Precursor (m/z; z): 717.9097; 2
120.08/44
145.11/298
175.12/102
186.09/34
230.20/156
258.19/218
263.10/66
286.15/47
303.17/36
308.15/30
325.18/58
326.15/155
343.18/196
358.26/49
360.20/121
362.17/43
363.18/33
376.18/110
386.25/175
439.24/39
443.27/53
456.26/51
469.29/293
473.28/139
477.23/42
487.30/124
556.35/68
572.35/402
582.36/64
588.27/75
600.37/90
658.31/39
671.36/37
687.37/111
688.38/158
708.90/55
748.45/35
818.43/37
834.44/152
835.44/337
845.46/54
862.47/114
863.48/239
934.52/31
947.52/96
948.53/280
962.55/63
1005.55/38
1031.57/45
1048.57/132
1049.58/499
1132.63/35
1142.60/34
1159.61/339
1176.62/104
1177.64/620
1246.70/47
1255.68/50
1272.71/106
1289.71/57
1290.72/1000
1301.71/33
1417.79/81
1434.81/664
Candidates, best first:
1. [iTRAQ4plex]-LQTLFDVIGQR selected as M+1 (confidence 90%)
Modified residues: an iTRAQ 4-plex tag on the N-terminus
Formula: C62[13C]3H108N17[15N]O18
Calculated monoisotopic mass: 1432.8160 Da
Share of listed intensity explained: 59%
Cleavages seen: 10 of 10
Residues the ladder does not order: none
Ions assigned:
120.08/44 Imm-F
145.11/298 intact tag
175.12/102 y1
186.09/34 unknown
230.20/156 a1
258.19/218 b1
263.10/66 unknown
286.15/47 y2-NH3
303.17/36 y2
308.15/30 unknown
325.18/58 unknown
326.15/155 unknown
343.18/196 y3-NH3
358.26/49 a2
360.20/121 y3
362.17/43 internal FDV
363.18/33 unknown
376.18/110 internal LFD
386.25/175 b2
439.24/39 unknown
443.27/53 unknown
456.26/51 y4-NH3
469.29/293 b3-H2O
473.28/139 y4
477.23/42 internal TLFD
487.30/124 b3
556.35/68 unknown
572.35/402 y5
582.36/64 b4-H2O
588.27/75 unknown
600.37/90 b4
658.31/39 unknown
671.36/37 unknown
687.37/111 y6
688.38/158 unknown
708.90/55 precursor-NH3 2+
748.45/35 unknown
818.43/37 unknown
834.44/152 y7
835.44/337 y7 isotope
845.46/54 b6-NH3
862.47/114 b6
863.48/239 b6 isotope
934.52/31 unknown
947.52/96 y8
948.53/280 y8 isotope
962.55/63 unknown
1005.55/38 unknown
1031.57/45 y9-NH3
1048.57/132 y9
1049.58/499 y9 isotope
1132.63/35 unknown
1142.60/34 unknown
1159.61/339 y10-NH3
1176.62/104 y10
1177.64/620 unknown
1246.70/47 unknown
1255.68/50 unknown
1272.71/106 unknown
1289.71/57 unknown
1290.72/1000 unknown
1301.71/33 unknown
1417.79/81 unknown
1434.81/664 unknown

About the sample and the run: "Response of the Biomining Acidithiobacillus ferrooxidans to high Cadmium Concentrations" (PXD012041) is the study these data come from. Species sampled: Acidithiobacillus ferrooxidans ATCC 53993. The sample: strain: ATCC 53993; material: cells; itraq mix: control (114), adapted to 100 mM CdSO4 (115), 60 min shock in 75 mM CdSO4 (116). Protease used: trypsin. Measurements were performed with TripleTOF 5600 as the instrument.